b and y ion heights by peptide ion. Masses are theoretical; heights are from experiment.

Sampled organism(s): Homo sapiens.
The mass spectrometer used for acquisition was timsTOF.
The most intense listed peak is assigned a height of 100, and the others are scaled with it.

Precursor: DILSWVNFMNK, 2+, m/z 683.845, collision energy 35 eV
342.202 96 b3
392.196 82 y3
429.234 31 b4
539.265 58 y4
653.308 100 y5
752.376 70 y6
938.455 73 y7
1025.487 68 y8
1138.571 33 y9

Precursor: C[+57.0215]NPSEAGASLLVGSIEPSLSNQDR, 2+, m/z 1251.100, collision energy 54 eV
418.204 100 y3
532.247 42 y4
787.304 45 b8
874.336 57 b9
916.448 30 y8
1100.504 57 b11
1302.628 42 y12
1343.626 55 b14
1514.781 29 y14

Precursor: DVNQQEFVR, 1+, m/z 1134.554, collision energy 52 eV
457.204 58 b4
550.298 99 y4
861.374 100 b7
920.458 100 y7
1019.527 70 y8

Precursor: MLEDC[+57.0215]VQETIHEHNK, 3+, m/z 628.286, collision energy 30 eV
245.132 73 b2
374.174 100 b3
389.204 90 y6^2+
439.728 51 y7^2+
489.201 71 b4
527.257 48 y4
568.278 68 y9^2+
617.812 49 y10^2+
664.316 57 y5
697.828 88 y11^2+
755.341 82 y12^2+
811.851 75 b13^2+
819.862 82 y13^2+
868.872 88 b14^2+
876.404 42 y14^2+
878.448 19 y7
1007.490 53 y8
1135.549 31 y9

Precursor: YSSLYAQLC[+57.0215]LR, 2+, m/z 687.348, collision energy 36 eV
338.135 29 b3
448.234 25 y3
451.219 24 b4
561.318 52 y4
614.282 30 b5
689.376 54 y5
760.413 100 y6
813.378 12 b7
923.477 32 y7
926.462 21 b8
1036.561 39 y8
1123.593 32 y9
1210.625 18 y10

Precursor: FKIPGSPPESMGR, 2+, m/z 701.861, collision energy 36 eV
276.171 64 b2
363.181 47 y3
389.255 78 b3
450.213 18 y4
579.255 16 y5
630.361 49 b6
676.308 29 y6
773.361 100 y7
860.393 41 y8
917.415 37 y9
1014.467 98 y10
1127.551 33 y11